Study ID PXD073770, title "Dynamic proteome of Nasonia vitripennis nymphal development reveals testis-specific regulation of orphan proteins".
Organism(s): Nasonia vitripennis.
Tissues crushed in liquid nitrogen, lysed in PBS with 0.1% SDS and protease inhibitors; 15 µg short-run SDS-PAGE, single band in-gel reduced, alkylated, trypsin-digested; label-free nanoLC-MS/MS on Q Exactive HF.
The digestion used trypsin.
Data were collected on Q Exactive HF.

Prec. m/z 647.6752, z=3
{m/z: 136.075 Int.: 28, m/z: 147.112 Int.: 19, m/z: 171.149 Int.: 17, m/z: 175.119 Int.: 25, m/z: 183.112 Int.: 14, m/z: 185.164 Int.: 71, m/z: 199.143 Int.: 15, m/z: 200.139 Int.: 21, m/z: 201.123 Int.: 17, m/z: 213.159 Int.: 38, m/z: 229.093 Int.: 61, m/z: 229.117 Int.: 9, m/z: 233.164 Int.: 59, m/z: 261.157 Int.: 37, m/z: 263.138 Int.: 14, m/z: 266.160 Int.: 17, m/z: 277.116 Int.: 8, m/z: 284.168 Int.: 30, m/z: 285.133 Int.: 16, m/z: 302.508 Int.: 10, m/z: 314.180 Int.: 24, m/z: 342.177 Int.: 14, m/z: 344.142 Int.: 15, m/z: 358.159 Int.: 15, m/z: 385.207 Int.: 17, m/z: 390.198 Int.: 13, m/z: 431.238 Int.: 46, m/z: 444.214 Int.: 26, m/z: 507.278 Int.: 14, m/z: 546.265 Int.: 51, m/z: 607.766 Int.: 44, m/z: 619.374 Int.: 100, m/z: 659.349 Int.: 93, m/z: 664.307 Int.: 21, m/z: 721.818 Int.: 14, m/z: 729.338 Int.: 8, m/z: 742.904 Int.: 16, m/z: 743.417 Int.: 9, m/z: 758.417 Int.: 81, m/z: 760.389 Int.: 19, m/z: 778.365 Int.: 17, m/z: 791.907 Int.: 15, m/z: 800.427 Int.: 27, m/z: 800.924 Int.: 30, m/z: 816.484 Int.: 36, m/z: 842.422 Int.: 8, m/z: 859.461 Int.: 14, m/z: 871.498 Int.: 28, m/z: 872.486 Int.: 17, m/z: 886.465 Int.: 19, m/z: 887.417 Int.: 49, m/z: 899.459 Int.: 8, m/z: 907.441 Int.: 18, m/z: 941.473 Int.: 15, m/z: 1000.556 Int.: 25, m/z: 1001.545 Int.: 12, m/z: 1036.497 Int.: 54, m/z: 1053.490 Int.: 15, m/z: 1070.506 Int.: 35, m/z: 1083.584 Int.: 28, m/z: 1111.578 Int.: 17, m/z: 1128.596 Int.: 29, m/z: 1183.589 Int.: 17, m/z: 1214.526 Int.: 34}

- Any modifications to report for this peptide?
  Modifications to report: none.

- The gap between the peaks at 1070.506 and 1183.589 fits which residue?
  Peak-to-peak difference 113.083; matches leucine or isoleucine (L/I), residue mass 113.084.

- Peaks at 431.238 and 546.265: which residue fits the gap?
  Here the gap is 115.027, a match for aspartate (D) with its residue mass of 115.027.

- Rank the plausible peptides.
  #1 GGNLDDLKQELVIDFHK - 0.99

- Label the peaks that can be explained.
  y1 = 147.112, b3 = 229.093, y2-H2O = 266.160, y2 = 284.168, a4 = 314.180, b4 = 342.177, LDD internal = 344.142, y3 = 431.238, y4 = 546.265, y5 = 659.349, y12++ = 742.904, y6 = 758.417, y13-NH3++ = 791.907, y13++ = 800.427, y13++ isotope = 800.924, y7 = 871.498, b9 = 941.473, y8 = 1000.556, b10-NH3 = 1053.490, b10 = 1070.506, y9-NH3 = 1111.578, y9 = 1128.596, b11 = 1183.589